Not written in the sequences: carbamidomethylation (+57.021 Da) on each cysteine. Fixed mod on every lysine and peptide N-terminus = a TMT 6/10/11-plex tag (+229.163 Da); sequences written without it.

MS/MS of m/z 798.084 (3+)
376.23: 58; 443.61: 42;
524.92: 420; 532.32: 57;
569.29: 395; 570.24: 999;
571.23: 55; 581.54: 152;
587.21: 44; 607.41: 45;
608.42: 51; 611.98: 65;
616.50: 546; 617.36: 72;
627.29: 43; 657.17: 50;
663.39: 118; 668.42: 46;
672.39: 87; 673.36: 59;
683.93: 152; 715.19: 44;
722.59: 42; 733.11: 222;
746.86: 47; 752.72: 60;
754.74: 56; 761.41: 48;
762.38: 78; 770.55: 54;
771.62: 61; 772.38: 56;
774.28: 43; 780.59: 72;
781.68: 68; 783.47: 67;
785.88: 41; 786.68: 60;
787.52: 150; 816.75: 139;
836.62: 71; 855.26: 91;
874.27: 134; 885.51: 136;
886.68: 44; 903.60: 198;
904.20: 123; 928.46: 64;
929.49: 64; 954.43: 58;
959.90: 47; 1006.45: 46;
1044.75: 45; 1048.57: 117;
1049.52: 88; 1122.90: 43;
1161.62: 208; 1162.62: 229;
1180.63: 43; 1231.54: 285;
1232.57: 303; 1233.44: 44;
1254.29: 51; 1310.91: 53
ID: TN(+0.98)LIVNYLPQNMTQDELR
Reliability: 70%
Runners-up: TNLIVN(+0.98)YLPQNMTQDELR (15%)
The fragments leave the site open.
Protein: ELAV-like protein 1 (ELAVL1, Q15717)
Protein positions: 20-37
Species: Homo sapiens
Peaks accounted for for the leading candidate: 524.92 (b7++), 532.32 (y4+), 581.54 (b8++), 616.50 (y10++), 672.39 (b4+), 761.41 (y6+), 816.75 (b12++), 885.51 (b6+), 886.68 (b6+ M+1), 1006.45 (y8+), 1048.57 (b7+), 1049.52 (b7+ M+1), 1161.62 (b8+), 1231.54 (y10+)

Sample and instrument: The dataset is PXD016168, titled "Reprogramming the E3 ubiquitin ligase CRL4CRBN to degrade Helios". The sample was prepared from Homo sapiens. The sample: run type: fraction series; strain: Jurkat; material: cells; health: T-cell acute lymphoblastic leukemia cell line; time: 4 hours; tmt channels: vehicle (DMSO) x3, ALV1 1 µM, ALV2 1 µM; fraction: 4. Proteolysis was carried out with trypsin. The mass spectrometer used was Orbitrap Fusion Lumos, with CID as the fragmentation method. Fragment m/z values are accurate only to about 0.5.